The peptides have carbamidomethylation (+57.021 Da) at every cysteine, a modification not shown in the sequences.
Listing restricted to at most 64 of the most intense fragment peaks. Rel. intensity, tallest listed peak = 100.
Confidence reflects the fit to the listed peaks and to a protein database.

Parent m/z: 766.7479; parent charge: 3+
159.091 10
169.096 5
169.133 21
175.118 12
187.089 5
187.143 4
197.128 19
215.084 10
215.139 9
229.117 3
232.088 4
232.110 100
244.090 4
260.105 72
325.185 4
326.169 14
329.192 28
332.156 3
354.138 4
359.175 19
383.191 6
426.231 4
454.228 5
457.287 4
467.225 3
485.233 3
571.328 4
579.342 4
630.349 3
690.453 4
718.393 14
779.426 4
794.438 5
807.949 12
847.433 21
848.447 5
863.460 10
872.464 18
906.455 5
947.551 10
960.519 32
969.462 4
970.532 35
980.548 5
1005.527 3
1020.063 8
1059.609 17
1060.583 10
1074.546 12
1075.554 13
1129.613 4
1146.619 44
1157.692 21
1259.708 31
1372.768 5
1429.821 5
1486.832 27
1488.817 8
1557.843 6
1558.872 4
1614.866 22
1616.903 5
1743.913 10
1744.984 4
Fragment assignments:
- 169.133: int(VP-CO)
- 175.118: y1+
- 197.128: int(VP)
- 229.117: int(VE)
- 232.110: a2+
- 260.105: b2+
- 326.169: int(PVE)
- 329.192: y3+
- 359.175: b3+
- 383.191: int(PVEG)
- 454.228: int(PVEGA)
- 457.287: y4+
- 571.328: y5+
- 630.349: y11++
- 718.393: y6+
- 779.426: y15++
- 807.949: y16++
- 847.433: y7+
- 863.460: y17-H2O++
- 872.464: y17++
- 960.519: y8+
- 970.532: y19++
- 1020.063: y20++
- 1059.609: y9+
- 1060.583: y21-H2O++
- 1129.613: y10-NH3+
- 1146.619: y10+
- 1259.708: y11+
- 1372.768: y12+
- 1429.821: y13+
- 1486.832: y14+
- 1557.843: y15+
- 1614.866: y16+
- 1743.913: y17+
Top hit: CVVPVEGAGGLLSVLEFNKPGR (confidence 0.99)
Modified residues: only the fixed ones
Molecular formula: C102H168N28O30S
Theoretical neutral mass: 2297.2202 Da
Error: +0.7 ppm
Cleavages seen: 18 of 21
Organism: Mytilus edulis
Observed mass: 2297.222 Da
Residues whose order the peaks leave open: C1-V2, P4-V5, P20-G21

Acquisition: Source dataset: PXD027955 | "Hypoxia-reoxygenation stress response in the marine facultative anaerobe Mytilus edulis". The sample material stems from Mytilus edulis. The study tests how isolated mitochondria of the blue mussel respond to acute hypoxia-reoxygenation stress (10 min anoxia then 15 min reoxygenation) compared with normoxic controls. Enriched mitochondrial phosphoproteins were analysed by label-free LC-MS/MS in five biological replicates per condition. Sample conditions: material: digestive gland mitochondria; extract: phosphoprotein enrichment; treatment: normoxic control. Proteins were digested with trypsin. Spectrometer: Q Exactive.